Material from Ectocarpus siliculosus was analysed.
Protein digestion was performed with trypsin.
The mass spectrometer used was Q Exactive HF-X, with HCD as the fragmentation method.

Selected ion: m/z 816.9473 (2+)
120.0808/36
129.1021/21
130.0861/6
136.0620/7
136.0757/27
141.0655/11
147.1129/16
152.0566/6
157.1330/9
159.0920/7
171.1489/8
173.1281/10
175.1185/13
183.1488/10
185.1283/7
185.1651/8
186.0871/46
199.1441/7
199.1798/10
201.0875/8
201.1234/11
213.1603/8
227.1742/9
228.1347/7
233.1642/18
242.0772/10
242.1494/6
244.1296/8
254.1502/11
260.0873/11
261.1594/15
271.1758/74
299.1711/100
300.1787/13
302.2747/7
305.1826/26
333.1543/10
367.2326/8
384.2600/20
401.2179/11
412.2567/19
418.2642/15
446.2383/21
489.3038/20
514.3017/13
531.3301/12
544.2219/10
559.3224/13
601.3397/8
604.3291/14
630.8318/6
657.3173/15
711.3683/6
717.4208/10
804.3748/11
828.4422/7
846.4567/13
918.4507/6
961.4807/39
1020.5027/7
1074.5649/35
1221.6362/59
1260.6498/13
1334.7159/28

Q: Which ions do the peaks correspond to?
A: [(147.1129, "y1"), (305.1826, "y3"), (418.2642, "y4"), (489.3038, "y5"), (604.3291, "y6"), (717.4208, "y7"), (846.4567, "y8"), (961.4807, "y9"), (1074.5649, "y10"), (1221.6362, "y11"), (1334.7159, "y12"), (186.0871, "b3"), (299.1711, "b4"), (412.2567, "b5"), (559.3224, "b6"), (129.1021, "y1-H2O"), (130.0861, "y1-NH3"), (828.4422, "y8-H2O"), (271.1758, "a4"), (384.2600, "a5"), (531.3301, "a6"), (157.1330, "internal-AI-CO"), (185.1283, "internal-AI"), (199.1798, "internal-II-CO"), (227.1742, "internal-II"), (233.1642, "internal-IF-CO"), (242.1494, "internal-GAI"), (261.1594, "internal-IF"), (120.0808, "immonium F")]

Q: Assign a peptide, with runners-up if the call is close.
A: GGAIIFIDELDAIGTK (99%)

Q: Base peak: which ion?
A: The peak at m/z 299.1711 belongs to b4, i.e. the first 4 residues (GGAI), charge 1+.

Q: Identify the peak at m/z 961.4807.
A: What appears at m/z 961.4807 is y9, namely the last 9 residues (DELDAIGTK), charge 1+.